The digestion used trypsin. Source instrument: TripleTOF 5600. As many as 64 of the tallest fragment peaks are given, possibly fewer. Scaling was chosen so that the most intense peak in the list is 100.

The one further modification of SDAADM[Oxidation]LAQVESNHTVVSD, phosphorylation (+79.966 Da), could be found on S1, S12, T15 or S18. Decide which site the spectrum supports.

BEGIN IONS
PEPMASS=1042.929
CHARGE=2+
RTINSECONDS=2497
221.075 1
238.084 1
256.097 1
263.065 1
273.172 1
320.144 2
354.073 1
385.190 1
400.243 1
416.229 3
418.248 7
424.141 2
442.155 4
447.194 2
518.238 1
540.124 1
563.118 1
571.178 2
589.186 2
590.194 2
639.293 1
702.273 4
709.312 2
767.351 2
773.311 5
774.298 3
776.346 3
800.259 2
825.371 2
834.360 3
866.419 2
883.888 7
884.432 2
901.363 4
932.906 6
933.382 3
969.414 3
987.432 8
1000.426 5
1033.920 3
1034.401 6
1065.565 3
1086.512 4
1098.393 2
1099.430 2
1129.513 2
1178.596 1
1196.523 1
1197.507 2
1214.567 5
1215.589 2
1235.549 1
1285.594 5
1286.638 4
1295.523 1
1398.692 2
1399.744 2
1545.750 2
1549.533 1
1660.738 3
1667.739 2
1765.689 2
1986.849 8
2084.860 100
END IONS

The modification lies on S1, hence S[Phospho]DAADM[Oxidation]LAQVESNHTVVSD. For y9 at 987.432, y11 at 1214.567 and y12 at 1285.594, S1 gives a match and placement on S12 gives none. y9 at 987.432, y11 at 1214.567 and y12 at 1285.594 can be matched with the modification on S1, but not with it on T15. The fragment evidence, y9 at 987.432, y11 at 1214.567 and y12 at 1285.594, agrees with S1 but not with S18.

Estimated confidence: 0.99
Ions assigned:
ion	m/z
y2	221.075
y3	320.144
y9	987.432
y10	1086.512
y11	1214.567
y12	1285.594
y13	1398.692
y14	1545.750
y15	1660.738
b3	354.073
b5	540.124
b7	800.259
b16	1765.689
b17^2+	932.906
y9-H2O	969.414
b3-H3PO4	256.097
b5-H3PO4	442.155
b6-H3PO4	589.186
b7-H3PO4	702.273
b8-H3PO4	773.311
b9-H3PO4	901.363
b10-H3PO4	1000.426
b14-H2O^2+	774.298
b16-H3PO4	1667.739
b16-H3PO4^2+	834.360
b17-H3PO4^2+	883.888
precursor-H2O^2+	1033.920
precursor-NH3^2+	1034.401